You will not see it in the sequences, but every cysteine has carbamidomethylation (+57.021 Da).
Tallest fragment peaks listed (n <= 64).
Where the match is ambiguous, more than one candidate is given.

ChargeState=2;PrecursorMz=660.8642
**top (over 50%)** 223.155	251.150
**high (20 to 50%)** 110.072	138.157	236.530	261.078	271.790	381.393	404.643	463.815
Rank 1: HITAGHGIM[Oxidation]LVR
Posterior probability: 0.60
Close rivals: none in contention
Observed mass: 1319.714 Da
Fragment ions:
mz,ion
223.155,a2
251.150,b2
110.072,immonium H

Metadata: This one is from Nitrososphaera viennensis EN76. Sample conditions: strain: EN76; material: cells; treatment: copper limitation (TETA chelator); time: 13 days; extract: TRIzol protein extract. Digestion was done with trypsin. Acquired on Q Exactive Plus. Where isotope peaks gave a fragment's charge, it was converted to its singly charged m/z.